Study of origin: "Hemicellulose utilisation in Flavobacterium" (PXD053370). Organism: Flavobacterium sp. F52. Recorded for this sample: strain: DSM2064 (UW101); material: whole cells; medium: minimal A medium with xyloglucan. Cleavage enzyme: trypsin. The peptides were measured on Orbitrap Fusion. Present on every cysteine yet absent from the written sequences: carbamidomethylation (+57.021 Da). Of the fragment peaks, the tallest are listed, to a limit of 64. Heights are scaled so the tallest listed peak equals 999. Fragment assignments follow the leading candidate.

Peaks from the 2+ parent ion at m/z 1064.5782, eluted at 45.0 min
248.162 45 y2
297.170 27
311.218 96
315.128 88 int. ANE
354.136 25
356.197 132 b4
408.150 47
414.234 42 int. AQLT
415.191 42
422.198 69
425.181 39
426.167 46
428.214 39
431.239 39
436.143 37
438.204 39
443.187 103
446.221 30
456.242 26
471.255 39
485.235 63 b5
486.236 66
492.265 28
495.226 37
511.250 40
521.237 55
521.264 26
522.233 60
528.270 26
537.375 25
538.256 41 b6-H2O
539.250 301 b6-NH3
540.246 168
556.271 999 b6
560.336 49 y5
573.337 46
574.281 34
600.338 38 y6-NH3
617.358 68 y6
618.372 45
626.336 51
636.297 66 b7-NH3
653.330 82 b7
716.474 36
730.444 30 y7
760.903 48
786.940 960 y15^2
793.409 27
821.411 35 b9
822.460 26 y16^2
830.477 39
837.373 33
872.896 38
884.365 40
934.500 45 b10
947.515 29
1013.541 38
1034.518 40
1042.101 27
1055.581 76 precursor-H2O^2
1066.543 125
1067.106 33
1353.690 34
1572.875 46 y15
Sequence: LGANEAPPAIMSVFIGAQLTK
Match confidence: high, 99%
Modifications: none
Chemical formula: C96H158N24O28S
Calculated mass: 2127.1398 Da
Error: +1.0 ppm